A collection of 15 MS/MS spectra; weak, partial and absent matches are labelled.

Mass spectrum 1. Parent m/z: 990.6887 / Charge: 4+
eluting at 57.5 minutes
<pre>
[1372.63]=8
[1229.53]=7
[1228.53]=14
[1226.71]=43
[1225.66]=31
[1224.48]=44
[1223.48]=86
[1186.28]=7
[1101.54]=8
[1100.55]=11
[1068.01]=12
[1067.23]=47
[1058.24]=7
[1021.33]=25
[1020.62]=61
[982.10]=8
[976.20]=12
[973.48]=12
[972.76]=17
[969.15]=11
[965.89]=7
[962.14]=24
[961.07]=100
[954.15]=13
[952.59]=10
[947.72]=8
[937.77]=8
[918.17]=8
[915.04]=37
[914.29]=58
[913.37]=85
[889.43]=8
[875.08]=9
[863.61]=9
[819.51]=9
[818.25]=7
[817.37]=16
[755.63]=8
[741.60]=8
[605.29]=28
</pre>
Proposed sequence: (tmtpro)-TTTTYLDNGTHPAQDPDFRGEDPEC(mmts)QDAETER
Posterior probability: 0.90
Assigned peaks: 605.29 [y5] | 755.63 [b11++] | 863.61 [y22+++] | 875.08 [b21+++] | 913.37 [b22+++] | 954.15 [y25+++] | 961.07 [b15++] | 1020.62 [y17++] | 1058.24 [b17-H2O++] | 1067.23 [b17++] | 1100.55 [b7] | 1101.54 [b7 isotope] | 1223.48 [y10] | 1224.48 [y10 isotope] | 1372.63 [b10]

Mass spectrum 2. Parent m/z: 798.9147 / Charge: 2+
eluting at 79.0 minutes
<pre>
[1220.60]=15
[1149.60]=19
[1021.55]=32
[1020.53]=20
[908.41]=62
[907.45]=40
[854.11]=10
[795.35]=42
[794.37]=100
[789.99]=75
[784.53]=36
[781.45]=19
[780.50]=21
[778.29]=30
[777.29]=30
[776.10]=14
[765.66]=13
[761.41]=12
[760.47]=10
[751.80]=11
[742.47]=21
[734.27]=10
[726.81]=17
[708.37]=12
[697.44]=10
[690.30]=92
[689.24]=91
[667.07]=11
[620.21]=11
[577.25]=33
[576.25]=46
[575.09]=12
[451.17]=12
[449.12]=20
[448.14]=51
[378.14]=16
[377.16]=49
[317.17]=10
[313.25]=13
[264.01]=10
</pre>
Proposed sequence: unidentified

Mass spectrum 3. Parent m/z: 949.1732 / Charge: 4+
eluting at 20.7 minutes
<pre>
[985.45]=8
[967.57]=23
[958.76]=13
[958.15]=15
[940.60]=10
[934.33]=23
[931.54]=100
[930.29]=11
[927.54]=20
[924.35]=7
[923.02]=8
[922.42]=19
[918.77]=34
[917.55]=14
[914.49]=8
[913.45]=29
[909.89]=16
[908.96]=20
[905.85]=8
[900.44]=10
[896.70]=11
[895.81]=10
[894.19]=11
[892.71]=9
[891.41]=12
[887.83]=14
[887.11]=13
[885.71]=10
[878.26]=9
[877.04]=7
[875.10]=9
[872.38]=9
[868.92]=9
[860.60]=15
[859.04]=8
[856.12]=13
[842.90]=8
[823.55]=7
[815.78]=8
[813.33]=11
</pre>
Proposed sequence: not identified

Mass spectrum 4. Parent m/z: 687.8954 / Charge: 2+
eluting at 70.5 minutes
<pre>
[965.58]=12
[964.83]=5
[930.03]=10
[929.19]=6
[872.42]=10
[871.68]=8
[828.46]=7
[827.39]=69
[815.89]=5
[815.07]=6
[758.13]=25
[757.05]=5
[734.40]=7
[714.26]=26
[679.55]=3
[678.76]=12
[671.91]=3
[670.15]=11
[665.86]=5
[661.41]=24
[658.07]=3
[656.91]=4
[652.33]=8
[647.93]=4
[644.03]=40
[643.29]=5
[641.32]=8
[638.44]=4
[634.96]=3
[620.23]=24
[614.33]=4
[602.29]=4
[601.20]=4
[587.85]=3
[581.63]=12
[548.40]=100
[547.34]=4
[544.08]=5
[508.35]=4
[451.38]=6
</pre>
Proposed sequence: no peptide assigned

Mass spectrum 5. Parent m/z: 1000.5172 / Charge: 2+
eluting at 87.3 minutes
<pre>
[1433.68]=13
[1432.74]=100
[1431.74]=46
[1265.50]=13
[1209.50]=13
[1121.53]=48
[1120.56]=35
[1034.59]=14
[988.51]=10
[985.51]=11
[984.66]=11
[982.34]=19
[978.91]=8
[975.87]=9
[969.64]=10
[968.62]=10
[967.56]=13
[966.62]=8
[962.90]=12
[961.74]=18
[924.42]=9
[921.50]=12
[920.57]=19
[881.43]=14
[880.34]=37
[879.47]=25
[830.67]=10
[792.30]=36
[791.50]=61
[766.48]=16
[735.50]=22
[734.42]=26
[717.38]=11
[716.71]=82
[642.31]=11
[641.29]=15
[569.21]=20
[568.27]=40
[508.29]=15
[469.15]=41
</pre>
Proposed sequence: unidentified

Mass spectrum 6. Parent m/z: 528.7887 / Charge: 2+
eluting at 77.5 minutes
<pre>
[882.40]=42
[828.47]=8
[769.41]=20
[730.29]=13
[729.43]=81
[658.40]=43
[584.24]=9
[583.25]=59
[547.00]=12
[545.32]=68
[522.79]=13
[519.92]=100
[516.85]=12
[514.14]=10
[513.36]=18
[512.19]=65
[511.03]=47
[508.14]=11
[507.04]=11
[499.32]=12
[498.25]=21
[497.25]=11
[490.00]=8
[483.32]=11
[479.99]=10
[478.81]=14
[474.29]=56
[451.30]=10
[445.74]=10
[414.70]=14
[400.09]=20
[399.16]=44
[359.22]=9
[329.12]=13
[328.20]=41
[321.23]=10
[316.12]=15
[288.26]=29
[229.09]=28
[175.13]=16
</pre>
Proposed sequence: (ac)-QEVIAGLER
Posterior probability: 0.50
Assigned peaks: 175.13 [y1] | 399.16 [b3] | 474.29 [y4] | 512.19 [b4] | 513.36 [b4 isotope] | 519.92 [precursor-H2O++] | 545.32 [y5] | 583.25 [b5] | 584.24 [b5 isotope] | 658.40 [y6] | 882.40 [b8]

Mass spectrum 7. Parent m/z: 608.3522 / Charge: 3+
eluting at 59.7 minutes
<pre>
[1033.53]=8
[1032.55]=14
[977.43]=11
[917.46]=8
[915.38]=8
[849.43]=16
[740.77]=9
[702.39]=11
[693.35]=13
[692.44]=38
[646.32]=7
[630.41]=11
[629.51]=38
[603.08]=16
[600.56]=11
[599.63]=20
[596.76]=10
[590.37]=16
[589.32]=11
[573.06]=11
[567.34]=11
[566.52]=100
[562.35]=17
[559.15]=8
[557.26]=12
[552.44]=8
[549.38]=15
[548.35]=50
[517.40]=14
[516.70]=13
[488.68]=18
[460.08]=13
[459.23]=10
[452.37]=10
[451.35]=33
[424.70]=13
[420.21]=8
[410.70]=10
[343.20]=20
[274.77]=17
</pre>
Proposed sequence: (tmtpro)-ELLGLSDEGGPK(tmtpro)
Posterior probability: 0.60
Assigned peaks: 451.35 [y1] | 452.37 [y1 isotope] | 459.23 [b6++] | 516.70 [b7++] | 548.35 [y2] | 549.38 [y2 isotope] | 629.51 [b10-H2O++] | 917.46 [b6] | 1032.55 [b7] | 1033.53 [b7 isotope]

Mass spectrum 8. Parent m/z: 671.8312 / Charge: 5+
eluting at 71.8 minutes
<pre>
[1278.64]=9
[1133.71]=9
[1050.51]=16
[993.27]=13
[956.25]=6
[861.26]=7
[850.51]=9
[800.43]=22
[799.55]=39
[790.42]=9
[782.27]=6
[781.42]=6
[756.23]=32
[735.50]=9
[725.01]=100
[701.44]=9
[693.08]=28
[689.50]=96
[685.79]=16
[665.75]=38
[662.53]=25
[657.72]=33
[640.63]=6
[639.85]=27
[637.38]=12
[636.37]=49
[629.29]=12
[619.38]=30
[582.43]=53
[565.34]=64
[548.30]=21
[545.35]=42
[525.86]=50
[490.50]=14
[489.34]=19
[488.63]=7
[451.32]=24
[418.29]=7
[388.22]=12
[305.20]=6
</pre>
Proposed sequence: (tmtpro)-ALPAK(tmtpro)PALPAK(tmtpro)PSLLVPVGPRPPR
Posterior probability: 0.65
Assigned peaks: 489.34 [b2] | 545.35 [b5++] | 629.29 [b7++ or a4] | 662.53 [y16+++ or y6-NH3] | 685.79 [b8++] | 693.08 [y13++] | 756.23 [y19+++] | 956.25 [y22+++] | 993.27 [y16++] | 1133.71 [y19++]

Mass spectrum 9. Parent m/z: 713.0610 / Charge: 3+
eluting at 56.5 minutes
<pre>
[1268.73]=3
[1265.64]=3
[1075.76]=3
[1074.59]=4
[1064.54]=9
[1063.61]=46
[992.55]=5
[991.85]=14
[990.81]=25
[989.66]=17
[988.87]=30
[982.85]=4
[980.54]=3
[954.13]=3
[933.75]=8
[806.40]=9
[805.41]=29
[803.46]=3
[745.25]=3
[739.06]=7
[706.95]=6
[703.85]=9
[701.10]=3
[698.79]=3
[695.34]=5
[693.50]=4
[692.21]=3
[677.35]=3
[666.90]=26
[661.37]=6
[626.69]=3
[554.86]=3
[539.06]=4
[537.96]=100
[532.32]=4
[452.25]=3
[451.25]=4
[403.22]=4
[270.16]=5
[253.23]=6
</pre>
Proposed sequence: (tmtpro)-NIESLSDLRPPPQNPR
Posterior probability: 0.90
Assigned peaks: 403.22 [y7++] | 532.32 [b2] | 537.96 [y9++] | 661.37 [b3] | 666.90 [b9++] | 695.34 [y12++] | 739.06 [y13++] | 805.41 [y7] | 806.40 [y7 isotope] | 933.75 [b14++] | 1063.61 [b7] | 1064.54 [b7 isotope] | 1074.59 [y9] | 1075.76 [y9 isotope]

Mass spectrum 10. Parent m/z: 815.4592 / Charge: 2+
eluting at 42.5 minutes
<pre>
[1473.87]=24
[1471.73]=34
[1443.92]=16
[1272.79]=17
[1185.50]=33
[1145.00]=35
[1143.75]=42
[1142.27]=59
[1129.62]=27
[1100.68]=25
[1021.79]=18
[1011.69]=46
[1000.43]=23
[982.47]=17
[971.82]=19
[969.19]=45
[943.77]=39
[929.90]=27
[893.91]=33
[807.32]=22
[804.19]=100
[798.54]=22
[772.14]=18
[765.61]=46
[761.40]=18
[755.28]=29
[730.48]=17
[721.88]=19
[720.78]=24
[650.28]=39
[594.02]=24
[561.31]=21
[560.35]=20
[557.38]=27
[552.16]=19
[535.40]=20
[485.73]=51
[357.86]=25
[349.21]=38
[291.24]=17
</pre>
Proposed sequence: unidentified

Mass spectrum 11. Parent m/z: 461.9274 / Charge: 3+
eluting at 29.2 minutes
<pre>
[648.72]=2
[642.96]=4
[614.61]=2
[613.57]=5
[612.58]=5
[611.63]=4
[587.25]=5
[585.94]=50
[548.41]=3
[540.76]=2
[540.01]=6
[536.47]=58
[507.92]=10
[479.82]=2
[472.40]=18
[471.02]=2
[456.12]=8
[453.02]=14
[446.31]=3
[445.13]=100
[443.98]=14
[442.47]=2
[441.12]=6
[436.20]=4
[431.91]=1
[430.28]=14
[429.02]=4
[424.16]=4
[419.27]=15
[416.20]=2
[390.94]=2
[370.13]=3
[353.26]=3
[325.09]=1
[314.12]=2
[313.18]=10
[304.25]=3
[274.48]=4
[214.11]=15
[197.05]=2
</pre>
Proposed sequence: no peptide assigned

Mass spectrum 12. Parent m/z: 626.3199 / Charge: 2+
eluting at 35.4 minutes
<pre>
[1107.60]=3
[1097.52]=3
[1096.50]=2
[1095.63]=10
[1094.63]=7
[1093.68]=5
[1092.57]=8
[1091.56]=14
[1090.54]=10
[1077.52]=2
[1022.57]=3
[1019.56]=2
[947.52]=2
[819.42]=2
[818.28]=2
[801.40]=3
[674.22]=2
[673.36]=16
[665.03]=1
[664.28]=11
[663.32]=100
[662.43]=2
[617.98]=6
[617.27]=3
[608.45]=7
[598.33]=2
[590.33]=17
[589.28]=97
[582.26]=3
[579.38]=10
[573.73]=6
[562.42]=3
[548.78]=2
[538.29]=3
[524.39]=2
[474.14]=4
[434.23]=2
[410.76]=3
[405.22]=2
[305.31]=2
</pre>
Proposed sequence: (tmtpro)-ENDPSVMR
Posterior probability: 0.55
Assigned peaks: 405.22 [y3] | 474.14 [y4-H2O] | 589.28 [y5] | 590.33 [y5 isotope] | 617.27 [precursor-H2O++] | 663.32 [b3] | 664.28 [b3 isotope] | 801.40 [y7-NH3] | 819.42 [a5] | 1077.52 [b7]

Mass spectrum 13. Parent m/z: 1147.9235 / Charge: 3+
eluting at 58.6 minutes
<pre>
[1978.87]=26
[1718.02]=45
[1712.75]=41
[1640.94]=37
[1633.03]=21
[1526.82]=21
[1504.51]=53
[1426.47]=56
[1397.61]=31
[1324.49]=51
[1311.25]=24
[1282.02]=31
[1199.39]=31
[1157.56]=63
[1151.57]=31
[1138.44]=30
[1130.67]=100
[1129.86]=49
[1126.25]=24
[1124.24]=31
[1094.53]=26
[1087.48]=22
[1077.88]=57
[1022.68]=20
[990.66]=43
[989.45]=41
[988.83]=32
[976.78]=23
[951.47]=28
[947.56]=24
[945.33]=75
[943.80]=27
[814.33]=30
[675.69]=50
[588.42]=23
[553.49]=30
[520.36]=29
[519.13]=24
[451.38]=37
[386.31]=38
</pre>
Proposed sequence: no reliable match

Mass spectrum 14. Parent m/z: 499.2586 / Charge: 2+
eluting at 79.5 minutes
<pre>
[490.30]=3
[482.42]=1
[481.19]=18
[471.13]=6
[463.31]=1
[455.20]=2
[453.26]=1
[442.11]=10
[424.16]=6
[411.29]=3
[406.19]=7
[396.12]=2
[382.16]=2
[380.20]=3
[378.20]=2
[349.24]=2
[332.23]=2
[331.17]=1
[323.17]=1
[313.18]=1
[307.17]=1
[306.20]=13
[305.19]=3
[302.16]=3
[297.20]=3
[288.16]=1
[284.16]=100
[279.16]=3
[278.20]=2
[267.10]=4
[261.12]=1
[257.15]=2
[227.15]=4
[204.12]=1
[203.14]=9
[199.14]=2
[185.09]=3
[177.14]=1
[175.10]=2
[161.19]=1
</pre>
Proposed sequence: not identified

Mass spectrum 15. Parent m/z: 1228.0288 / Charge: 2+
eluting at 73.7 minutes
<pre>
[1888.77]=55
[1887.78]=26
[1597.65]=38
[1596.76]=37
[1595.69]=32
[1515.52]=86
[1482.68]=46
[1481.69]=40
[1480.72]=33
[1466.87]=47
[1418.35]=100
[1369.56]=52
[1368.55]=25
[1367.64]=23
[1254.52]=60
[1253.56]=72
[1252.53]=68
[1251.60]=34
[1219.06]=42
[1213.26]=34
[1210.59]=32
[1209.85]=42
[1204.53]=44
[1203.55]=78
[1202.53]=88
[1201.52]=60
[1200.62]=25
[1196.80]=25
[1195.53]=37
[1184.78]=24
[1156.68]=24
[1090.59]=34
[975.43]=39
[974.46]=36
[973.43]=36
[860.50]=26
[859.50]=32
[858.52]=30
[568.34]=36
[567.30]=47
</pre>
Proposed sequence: no peptide assigned

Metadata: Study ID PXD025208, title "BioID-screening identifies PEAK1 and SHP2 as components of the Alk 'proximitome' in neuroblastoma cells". Sample source (organism): Homo sapiens. Streptavidin pull-down of biotinylated proteins, on-bead LysC/trypsin digestion, TMTpro 16-plex labelling, high-pH reversed-phase fractionation into 5 fractions; nanoLC C18 on Orbitrap Fusion Lumos, SPS-MS3 reporter quantitation. Digestion enzyme: trypsin. These are CID spectra acquired on Orbitrap Fusion Lumos. Fragments were measured at unit resolution, so match them within 0.5 m/z.